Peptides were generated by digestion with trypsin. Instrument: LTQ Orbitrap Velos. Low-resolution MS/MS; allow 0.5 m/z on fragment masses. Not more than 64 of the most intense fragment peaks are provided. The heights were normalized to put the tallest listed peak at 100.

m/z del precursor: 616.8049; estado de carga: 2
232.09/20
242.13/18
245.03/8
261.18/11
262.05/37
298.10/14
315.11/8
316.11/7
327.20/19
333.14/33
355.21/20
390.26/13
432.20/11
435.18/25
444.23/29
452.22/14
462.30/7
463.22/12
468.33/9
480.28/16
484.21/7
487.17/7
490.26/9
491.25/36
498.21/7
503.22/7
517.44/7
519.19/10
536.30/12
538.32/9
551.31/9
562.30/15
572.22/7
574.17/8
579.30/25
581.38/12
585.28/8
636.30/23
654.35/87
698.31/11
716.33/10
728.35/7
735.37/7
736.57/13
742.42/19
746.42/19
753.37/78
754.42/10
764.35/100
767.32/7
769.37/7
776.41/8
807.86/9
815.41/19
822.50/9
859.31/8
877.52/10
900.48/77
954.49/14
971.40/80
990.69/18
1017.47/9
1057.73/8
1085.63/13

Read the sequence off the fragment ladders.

The precursor's neutral mass is 1231.595 Da, given m/z 616.8049 and charge 2+.

For the y series, read from the C-terminus and start from water plus a proton (19.018):
y2 261.18: +242.16 = a gap consistent with E + L/I, or K/Q + N
y3 390.26: +129.08 = E
y4 491.25: +100.99 = T
y5 654.35: +163.10 = Y
y6 753.37: +99.02 = V
y7 900.48: +147.11 = F
y8 971.40: +70.92 = A
y9 1085.63: +114.23 = N
Interval from the last y ion to the full peptide (MH+): 146.97 = F

In the b series, reading runs from the N-terminus and begins at a proton (1.007):
b2 262.05: +261.04 = a gap consistent with C(+57.02) + T, or F + N, or M(+15.99) + N
b3 333.14: +71.09 = A
b4 480.28: +147.14 = F
b5 579.30: +99.02 = V
b6 742.42: +163.12 = Y

That gives FNAFVYTE<242.16>; these steps do not settle the rest.

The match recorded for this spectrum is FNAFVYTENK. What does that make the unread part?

Gap 242.16 -> NK (242.138)
Peptide mass: 1231.587 Da (calculated).

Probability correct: 99%
Assignments:
- 245.03: b2-NH3+
- 261.18: y2+
- 262.05: b2+
- 315.11: b3-H2O+
- 333.14: b3+
- 390.26: y3+
- 452.22: a4+
- 462.30: b4-H2O+
- 463.22: b4-NH3+
- 480.28: b4+
- 491.25: y4+
- 551.31: a5+
- 562.30: b5-NH3+
- 579.30: b5+
- 636.30: y5-H2O+
- 654.35: y5+
- 735.37: y6-H2O+
- 742.42: b6+
- 753.37: y6+
- 754.42: y6+ 13C
- 815.41: a7+
- 900.48: y7+
- 954.49: y8-NH3+ or b8-H2O+
- 971.40: y8+
- 1085.63: y9+